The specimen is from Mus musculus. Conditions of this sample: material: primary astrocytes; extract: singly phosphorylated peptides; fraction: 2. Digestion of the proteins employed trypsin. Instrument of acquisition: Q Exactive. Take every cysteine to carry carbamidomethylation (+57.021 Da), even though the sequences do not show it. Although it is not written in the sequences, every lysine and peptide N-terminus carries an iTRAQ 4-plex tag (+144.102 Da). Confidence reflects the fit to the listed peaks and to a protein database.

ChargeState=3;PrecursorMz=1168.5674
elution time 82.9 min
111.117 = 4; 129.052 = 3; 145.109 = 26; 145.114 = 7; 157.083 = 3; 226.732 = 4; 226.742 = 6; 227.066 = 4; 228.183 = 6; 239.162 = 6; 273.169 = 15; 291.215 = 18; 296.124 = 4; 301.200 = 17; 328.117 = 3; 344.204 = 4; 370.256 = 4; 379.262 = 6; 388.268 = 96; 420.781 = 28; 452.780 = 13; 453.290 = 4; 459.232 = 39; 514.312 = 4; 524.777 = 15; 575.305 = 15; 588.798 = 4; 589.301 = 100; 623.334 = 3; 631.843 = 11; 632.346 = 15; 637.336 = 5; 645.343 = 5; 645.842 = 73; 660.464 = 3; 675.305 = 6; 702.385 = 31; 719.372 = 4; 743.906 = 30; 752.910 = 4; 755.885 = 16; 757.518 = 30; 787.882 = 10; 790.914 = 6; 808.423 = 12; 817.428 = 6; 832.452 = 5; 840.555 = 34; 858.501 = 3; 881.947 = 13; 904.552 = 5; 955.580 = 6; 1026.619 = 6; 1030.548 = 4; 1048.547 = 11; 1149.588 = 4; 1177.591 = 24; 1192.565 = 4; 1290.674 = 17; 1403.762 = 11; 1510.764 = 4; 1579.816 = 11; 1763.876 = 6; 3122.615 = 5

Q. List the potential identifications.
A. QADSETKEIITEEPS(+79.97)EEEADM(+15.99)PKPK 0.95

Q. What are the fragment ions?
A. 145.109 -> intact tag, 273.169 -> b1, 291.215 -> y1, 344.204 -> b2, 370.256 -> y2-H2O, 379.262 -> y4++, 388.268 -> y2, 420.781 -> y5-CH4SO++, 452.780 -> y5++, 459.232 -> b3, 524.777 -> b7++, 589.301 -> b8++, 645.842 -> b9++, 660.464 -> y3, 675.305 -> b5, 702.385 -> b10++, 743.906 -> b11-H2O++, 752.910 -> b11++, 757.518 -> y4, 808.423 -> b12-H2O++, 817.428 -> b12++, 840.555 -> y5-CH4SO, 881.947 -> b13++, 904.552 -> y5, 955.580 -> y6-CH4SO, 1026.619 -> y7-CH4SO, 1030.548 -> b7-H2O, 1048.547 -> b7, 1177.591 -> b8, 1290.674 -> b9, 1403.762 -> b10